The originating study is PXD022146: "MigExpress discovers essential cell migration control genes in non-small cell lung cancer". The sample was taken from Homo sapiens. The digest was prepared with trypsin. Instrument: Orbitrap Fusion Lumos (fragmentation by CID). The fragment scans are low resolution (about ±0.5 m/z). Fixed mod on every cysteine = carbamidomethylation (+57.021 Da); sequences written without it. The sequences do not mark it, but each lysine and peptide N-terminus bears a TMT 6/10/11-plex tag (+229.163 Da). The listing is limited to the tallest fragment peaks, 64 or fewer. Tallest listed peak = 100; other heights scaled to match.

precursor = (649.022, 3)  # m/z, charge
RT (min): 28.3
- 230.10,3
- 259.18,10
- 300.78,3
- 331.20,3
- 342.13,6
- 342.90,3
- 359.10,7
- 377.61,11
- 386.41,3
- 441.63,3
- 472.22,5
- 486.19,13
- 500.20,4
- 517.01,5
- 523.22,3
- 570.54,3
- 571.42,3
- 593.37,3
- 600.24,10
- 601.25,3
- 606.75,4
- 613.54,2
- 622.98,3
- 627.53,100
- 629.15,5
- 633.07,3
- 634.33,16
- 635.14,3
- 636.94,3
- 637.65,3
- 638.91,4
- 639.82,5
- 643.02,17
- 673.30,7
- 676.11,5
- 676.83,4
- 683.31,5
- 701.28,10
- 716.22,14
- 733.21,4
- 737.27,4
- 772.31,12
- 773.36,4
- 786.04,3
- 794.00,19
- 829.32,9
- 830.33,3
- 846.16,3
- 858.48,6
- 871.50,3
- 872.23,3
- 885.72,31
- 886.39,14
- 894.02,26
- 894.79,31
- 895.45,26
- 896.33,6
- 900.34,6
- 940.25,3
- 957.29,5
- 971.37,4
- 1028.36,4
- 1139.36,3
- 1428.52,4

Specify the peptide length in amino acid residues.
Peptide length = 14 residues.

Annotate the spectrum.
259.18 y(3)^2; 359.10 b(1); 472.22 b(2); 486.19 b(7)^2; 500.20 y(3)-NH3; 523.22 y(8)^2; 600.24 b(3); 601.25 b(3)+i; 606.75 b(9)^2; 643.02 p-H2O^3; 683.31 b(4)-H2O; 701.28 b(4); 716.22 y(5)-NH3; 733.21 y(5); 737.27 y(12)^2; 772.31 b(5); 773.36 b(5)+i; 794.00 y(13)^2; 829.32 y(6)-NH3; 830.33 y(6)-NH3+i; 885.72 b(13)^2; 900.34 b(6); 971.37 b(7); 1428.52 b(11)

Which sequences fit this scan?
ELQTAQAQLSEWRR - almost certain, 99%

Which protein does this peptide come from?
Myosin-14 (MYH14, Q7Z406), residues 1382 to 1395.

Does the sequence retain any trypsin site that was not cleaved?
1 found, after R13.